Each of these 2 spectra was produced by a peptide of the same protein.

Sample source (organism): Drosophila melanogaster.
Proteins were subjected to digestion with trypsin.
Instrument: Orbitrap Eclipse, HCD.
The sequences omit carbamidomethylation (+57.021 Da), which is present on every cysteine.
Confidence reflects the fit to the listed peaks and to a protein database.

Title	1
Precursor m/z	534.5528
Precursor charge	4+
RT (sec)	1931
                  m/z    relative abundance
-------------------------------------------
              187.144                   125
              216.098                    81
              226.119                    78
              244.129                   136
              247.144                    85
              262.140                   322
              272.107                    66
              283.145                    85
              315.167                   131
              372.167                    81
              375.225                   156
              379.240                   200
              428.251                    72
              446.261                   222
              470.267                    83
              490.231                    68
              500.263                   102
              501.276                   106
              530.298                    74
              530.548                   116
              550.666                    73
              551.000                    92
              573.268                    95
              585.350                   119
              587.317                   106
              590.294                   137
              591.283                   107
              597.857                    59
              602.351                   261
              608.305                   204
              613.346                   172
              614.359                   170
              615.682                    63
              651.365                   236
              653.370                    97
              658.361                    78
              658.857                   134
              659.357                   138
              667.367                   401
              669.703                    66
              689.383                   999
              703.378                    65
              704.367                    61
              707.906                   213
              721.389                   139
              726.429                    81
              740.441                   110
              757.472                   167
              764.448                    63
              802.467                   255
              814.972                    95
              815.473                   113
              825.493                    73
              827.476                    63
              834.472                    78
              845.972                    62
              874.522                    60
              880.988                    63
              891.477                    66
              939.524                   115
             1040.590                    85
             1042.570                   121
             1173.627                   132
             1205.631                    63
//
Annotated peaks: 262.140 y2, 375.225 y3, 446.261 y4, 602.351 y6, 689.383 y7, 802.467 y8, 939.524 y9, 470.267 y9^2, 1173.627 y11, 587.317 y11^2, 651.365 y12^2, 707.906 y13^2, 764.448 y14^2, 814.972 y15^2, 669.703 y18^3, 608.305 b5, 721.389 b6, 834.472 b7, 667.367 b11^2, 880.988 b16^2, 244.129 y2-18, 428.251 y4-18, 490.231 b4-17, 590.294 b5-18, 591.283 b5-17, 703.378 b6-18, 704.367 b6-17, 658.361 b11-18^2, 658.857 b11-17^2, 530.298 parent-17^4, 216.098 internal-SQ, 315.167 internal-SGVA, 372.167 internal-SFH, 500.263 internal-KSFH, 530.548 parent-17^4 13C, 659.357 b11-17^2 13C, 815.473 y15^2 13C
Likeliest peptide: KYSQTIIKSFHISGVALDK
Confidence in the match: very strong

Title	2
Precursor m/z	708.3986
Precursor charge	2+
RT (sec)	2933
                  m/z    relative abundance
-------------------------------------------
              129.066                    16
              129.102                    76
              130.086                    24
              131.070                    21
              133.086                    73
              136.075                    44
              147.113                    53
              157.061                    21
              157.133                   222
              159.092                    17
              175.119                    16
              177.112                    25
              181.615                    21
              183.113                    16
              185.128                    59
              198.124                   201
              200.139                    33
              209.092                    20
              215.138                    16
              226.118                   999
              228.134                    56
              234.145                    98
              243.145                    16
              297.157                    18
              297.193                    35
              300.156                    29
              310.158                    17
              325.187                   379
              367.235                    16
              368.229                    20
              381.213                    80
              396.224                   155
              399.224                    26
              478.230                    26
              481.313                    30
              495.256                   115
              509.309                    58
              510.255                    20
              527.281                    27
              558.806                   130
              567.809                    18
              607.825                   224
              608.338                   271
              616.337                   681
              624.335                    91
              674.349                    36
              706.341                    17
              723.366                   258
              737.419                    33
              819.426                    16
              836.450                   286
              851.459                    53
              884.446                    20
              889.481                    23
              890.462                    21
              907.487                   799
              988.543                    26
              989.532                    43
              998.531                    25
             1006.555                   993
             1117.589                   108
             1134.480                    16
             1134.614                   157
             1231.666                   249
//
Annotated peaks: 147.113 y1, 234.145 y2, 381.213 y3, 495.256 y4, 608.338 y5, 723.366 y6, 836.450 y7, 907.487 y8, 1006.555 y9, 1134.614 y10, 567.809 y10^2, 1231.666 y11, 616.337 y11^2, 185.128 b2, 509.309 b5, 129.102 y1-18, 130.086 y1-17, 478.230 y4-17, 706.341 y6-17, 819.426 y7-17, 889.481 y8-18, 890.462 y8-17, 988.543 y9-18, 989.532 y9-17, 1117.589 y10-17, 558.806 y10-18^2, 607.825 y11-17^2, 157.133 a2, 481.313 a5, 198.124 internal-PQ-28, 200.139 internal-QV-28, 226.118 internal-PQ, 228.134 internal-QV, 300.156 internal-ALD, 325.187 internal-PQV, 396.224 internal-PQVA, 399.224 internal-VALD, 624.335 internal-PQVALD
Likeliest peptide: AIPQVALDLNFSK
Confidence in the match: very strong

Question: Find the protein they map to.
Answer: 39 kDa FK506-binding nuclear protein (Fkbp39, P54397).

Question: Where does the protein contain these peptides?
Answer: KYSQTIIKSFHISGVALDK (14-32), AIPQVALDLNFSK (55-67).

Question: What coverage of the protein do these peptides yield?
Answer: 32 of 357 amino acid residues (9%).